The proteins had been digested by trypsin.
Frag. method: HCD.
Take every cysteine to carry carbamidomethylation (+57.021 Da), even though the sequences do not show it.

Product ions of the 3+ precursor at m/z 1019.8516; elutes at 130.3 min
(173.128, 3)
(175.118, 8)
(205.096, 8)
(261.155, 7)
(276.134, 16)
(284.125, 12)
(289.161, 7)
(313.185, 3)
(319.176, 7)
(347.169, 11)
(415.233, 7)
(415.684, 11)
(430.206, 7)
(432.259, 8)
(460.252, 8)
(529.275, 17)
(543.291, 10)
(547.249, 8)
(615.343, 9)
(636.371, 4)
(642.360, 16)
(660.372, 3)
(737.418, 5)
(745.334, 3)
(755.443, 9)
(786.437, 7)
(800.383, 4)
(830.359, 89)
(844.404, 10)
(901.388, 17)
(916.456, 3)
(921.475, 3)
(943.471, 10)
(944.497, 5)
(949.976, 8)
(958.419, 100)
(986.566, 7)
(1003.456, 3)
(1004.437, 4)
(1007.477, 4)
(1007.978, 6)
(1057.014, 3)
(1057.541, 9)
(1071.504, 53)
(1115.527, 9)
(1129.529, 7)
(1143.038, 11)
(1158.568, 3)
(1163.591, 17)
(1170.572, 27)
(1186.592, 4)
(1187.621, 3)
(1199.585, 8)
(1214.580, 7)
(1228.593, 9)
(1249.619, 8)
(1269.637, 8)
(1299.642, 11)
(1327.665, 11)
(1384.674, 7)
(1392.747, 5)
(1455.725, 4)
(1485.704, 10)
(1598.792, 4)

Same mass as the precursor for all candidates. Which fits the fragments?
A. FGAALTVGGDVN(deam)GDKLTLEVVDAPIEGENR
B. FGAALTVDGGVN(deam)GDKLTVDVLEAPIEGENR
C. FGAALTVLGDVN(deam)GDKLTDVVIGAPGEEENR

FGAALTVLGDVN(deam)GDKLTDVVIGAPGEEENR, listed as C.

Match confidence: near certain
Fragment matches: 175.118 is y1, 205.096 is b2, 276.134 is b3, 284.125 is int. PGE, 289.161 is y2, 313.185 is int. GAAL, 319.176 is a4, 347.169 is b4, 415.684 is y7^2, 432.259 is a5, 460.252 is b5, 543.291 is b6-H2O, 547.249 is y4, 642.360 is b7-H2O, 660.372 is b7, 755.443 is b8-H2O, 830.359 is y7, 901.388 is y8, 921.475 is y17^2, 944.497 is b19^2, 949.976 is y18^2, 958.419 is y9, 1007.477 is y19^2, 1007.978 is y19^2 iso1, 1057.014 is y20^2, 1071.504 is y10, 1143.038 is y22^2, 1170.572 is y11, 1199.585 is y23^2, 1269.637 is y12, 1299.642 is y25^2, 1384.674 is y13, 1455.725 is y29^2, 1485.704 is y14, 1598.792 is y15